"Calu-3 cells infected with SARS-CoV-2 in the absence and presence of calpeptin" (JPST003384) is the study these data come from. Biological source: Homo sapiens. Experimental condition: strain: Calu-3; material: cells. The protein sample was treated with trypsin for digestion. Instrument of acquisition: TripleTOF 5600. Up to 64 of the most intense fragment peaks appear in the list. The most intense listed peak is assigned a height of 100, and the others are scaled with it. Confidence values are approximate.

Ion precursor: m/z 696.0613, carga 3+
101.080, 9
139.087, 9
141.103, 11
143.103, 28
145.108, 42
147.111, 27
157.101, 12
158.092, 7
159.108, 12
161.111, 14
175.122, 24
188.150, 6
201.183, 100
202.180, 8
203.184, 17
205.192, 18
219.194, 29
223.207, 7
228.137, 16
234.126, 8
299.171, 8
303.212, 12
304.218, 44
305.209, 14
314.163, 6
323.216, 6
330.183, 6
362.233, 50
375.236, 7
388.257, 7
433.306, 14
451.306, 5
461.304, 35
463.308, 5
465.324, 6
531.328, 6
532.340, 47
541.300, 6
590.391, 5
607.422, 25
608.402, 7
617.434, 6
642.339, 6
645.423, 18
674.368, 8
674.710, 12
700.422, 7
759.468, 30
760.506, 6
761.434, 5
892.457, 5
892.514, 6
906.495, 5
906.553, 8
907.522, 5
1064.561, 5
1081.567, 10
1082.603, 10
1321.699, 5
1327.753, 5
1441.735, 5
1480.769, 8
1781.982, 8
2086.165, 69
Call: [+304.2054]-GVAINFVTEEDK[+304.2054]R
Reliability: secure, 99%
Modifications: an iTRAQ 8-plex tag on the N-terminus and an iTRAQ 8-plex tag on K12
Chemical formula: C78[13C]14H152N24[15N]2O28
Bonds covered: 8 of 12
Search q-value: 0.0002
Species: Homo sapiens
Neutral mass: 2085.162 Da
Fragment matches: 158.09 [y1-NH3], 175.12 [y1], 299.17 [internal AIN], 304.22 [y2(2+)], 362.23 [b1], 433.31 [a2], 461.30 [b2], 532.34 [b3], 541.30 [y6(2+)], 590.39 [y2-NH3], 607.42 [y2], 645.42 [b4], 759.47 [b5], 1064.56 [y6-NH3], 1081.57 [y6], 1441.74 [y9], 2086.17 [parent]